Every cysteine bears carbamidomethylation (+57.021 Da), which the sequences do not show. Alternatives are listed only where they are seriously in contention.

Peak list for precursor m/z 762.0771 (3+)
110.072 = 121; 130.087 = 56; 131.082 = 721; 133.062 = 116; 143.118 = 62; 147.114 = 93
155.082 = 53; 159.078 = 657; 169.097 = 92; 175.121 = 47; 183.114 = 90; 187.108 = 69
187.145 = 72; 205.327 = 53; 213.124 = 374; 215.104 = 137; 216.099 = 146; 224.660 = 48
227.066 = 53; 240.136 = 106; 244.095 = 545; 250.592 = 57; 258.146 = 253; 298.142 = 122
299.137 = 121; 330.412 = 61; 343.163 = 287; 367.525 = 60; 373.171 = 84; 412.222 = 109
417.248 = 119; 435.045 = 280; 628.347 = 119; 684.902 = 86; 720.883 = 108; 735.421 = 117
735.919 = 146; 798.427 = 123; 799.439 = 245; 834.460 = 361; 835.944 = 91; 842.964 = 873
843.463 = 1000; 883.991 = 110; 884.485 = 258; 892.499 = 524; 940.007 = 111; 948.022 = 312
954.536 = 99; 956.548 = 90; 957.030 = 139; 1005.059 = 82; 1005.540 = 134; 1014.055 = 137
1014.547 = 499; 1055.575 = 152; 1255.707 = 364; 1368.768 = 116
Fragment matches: 147.114 is y_1; 417.248 is y_4; 798.427 is y_7; 954.536 is y_8; 1055.575 is y_9; 1255.707 is y_11; 628.347 is y_11 2+; 1368.768 is y_12; 684.902 is y_12 2+; 735.421 is y_13 2+; 799.439 is y_14 2+; 842.964 is y_15 2+; 892.499 is y_16 2+; 956.548 is y_17 2+; 1014.055 is y_18 2+; 159.078 is b_2; 258.146 is b_3; 373.171 is b_4; 130.087 is y_1-NH3; 834.460 is y_15-NH3 2+; 883.991 is y_16-NH3 2+; 948.022 is y_17-NH3 2+; 1005.540 is y_18-NH3 2+; 240.136 is b_3-H2O; 131.082 is a_2; 169.097 is int(VS-H2O); 187.108 is int(VS); 215.104 is int(VD); 216.099 is int(SQ); 244.095 is int(DQ); 343.163 is int(VDQ); 110.072 is Imm-H; 735.919 is y_13 2+ isotope; 843.463 is y_15 2+ isotope
Call: SAVDQVSQTISLTRPFHNGVK
Estimated probability: 0.99
Formula: C99H162N30O32 | Monoisotopic mass: 2283.1971 Da | Mass error: +5.4 ppm | Intensity explained: 74% | Bonds covered: 14 of 20 | Protein match: Enhancer of mRNA-decapping protein 3 (EDC3, Q96F86) | Protein positions: 26-46 | Observed mass: 2283.209 Da

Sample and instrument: Material from Homo sapiens was analysed. Fragmentation used: HCD.